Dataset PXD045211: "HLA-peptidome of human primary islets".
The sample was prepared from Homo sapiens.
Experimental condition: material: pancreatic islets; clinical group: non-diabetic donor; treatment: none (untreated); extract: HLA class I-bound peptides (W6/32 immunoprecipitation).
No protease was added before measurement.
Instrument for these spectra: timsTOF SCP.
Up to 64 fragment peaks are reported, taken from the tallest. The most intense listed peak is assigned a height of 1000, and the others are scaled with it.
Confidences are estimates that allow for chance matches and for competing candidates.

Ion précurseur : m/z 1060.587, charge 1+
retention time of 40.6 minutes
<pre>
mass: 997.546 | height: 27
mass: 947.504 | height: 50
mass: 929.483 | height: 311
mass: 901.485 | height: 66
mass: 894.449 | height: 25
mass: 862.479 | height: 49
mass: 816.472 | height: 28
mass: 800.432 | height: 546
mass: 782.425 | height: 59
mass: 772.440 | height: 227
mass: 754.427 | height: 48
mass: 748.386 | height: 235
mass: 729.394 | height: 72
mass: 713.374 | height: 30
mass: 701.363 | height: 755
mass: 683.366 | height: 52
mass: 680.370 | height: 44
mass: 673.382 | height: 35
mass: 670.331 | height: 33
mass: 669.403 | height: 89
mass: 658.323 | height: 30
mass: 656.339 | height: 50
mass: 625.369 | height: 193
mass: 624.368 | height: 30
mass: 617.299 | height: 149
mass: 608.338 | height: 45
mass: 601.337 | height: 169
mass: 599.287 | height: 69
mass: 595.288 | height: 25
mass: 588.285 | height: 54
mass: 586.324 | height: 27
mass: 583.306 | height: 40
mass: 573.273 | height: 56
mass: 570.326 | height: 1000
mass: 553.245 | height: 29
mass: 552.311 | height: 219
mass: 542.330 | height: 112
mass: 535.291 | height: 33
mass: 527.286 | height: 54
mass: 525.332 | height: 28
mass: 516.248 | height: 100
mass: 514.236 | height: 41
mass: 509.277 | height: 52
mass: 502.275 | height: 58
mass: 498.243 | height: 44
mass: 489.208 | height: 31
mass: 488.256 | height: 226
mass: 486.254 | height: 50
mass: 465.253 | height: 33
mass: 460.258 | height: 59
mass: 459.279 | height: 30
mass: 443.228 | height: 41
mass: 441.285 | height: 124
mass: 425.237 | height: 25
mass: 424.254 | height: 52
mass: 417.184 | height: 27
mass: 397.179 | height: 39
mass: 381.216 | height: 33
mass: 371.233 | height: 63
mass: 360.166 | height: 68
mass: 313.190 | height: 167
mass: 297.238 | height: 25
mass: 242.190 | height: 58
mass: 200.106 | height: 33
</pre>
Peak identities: {"748.386": "y6", "200.106": "b2", "313.190": "b3", "441.285": "b4", "570.326": "b5", "701.363": "b6", "800.432": "b7", "929.483": "b8", "424.254": "b4-NH3", "552.311": "b5-H2O", "683.366": "b6-H2O", "782.425": "b7-H2O", "542.330": "a5", "673.382": "a6", "772.440": "a7", "901.485": "a8", "242.190": "int. IK", "360.166": "int. EMV", "371.233": "int. IKE", "488.256": "int. KEMV", "489.208": "int. EMVE", "502.275": "int. IKEM"}
Sequences that fit: {"AQIKEMVEL": "99%"}
Elemental formula: C46H81N11O15S | Intensity explained: 67% | Cleavages seen: 7 of 8 | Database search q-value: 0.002 | Residues whose order the peaks leave open: A1-Q2